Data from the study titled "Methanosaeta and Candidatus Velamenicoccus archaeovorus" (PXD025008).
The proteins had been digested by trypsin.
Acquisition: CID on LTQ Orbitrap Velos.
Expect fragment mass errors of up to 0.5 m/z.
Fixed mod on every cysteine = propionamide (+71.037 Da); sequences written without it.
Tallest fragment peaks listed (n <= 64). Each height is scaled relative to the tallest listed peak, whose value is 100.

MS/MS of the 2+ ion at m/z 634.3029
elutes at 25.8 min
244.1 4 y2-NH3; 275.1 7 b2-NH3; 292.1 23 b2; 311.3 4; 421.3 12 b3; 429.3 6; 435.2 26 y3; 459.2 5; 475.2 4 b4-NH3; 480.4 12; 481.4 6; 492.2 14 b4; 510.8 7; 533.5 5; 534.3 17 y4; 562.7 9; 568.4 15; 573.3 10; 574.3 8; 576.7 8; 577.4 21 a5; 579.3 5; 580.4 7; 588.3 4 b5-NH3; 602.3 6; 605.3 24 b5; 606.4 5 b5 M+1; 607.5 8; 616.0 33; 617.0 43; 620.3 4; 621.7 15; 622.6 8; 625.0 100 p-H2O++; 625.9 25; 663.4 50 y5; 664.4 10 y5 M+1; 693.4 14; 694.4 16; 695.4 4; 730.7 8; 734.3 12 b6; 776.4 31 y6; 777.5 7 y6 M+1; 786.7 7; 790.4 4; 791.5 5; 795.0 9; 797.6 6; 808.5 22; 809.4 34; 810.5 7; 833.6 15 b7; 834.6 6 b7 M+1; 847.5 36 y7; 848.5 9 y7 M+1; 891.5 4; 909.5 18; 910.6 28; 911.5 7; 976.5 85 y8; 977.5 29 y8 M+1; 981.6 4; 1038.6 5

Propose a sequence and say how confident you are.
YQEAIEVCNK
Est. probability: 99%
Other contenders: -

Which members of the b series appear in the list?
b2, b3, b4, b5, b6 and b7.

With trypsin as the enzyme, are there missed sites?
Zero.

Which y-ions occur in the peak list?
y3, y4, y5, y6, y7 and y8.